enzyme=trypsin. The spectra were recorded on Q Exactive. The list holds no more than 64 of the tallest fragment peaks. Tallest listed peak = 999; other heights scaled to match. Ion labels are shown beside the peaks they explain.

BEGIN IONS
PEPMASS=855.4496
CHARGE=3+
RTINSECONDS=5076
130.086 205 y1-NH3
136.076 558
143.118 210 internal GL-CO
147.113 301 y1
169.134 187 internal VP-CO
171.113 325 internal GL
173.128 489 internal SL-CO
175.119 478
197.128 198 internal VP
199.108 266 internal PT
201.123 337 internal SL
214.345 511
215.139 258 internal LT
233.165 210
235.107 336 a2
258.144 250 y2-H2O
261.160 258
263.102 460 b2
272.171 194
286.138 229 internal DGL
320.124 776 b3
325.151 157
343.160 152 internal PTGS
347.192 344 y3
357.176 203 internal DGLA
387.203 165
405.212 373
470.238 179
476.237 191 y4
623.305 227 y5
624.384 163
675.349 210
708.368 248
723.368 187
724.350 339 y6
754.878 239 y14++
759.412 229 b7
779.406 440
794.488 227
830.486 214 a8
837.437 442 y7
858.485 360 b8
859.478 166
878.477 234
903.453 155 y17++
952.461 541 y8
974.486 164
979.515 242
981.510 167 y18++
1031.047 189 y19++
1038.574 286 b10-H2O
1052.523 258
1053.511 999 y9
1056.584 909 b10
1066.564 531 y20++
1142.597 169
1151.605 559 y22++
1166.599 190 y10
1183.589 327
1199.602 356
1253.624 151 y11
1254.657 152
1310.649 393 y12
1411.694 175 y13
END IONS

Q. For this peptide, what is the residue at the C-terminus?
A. K (lysine).

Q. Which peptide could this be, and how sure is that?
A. FDGLAVRVPTPTGSLTDLTFQ(deam)AEK 99%

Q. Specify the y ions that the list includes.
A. y1, y3, y4, y5, y6, y7, y8, y9, y10, y11, y12, y13, y14, y17, y18, y19, y20 and y22.

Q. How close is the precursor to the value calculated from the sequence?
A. Since the calculated m/z is 855.4463, the error works out to +3.9 ppm.

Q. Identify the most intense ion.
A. It is y9 at m/z 1053.511: the last 9 residues (TDLTFQAEK), charge 1+.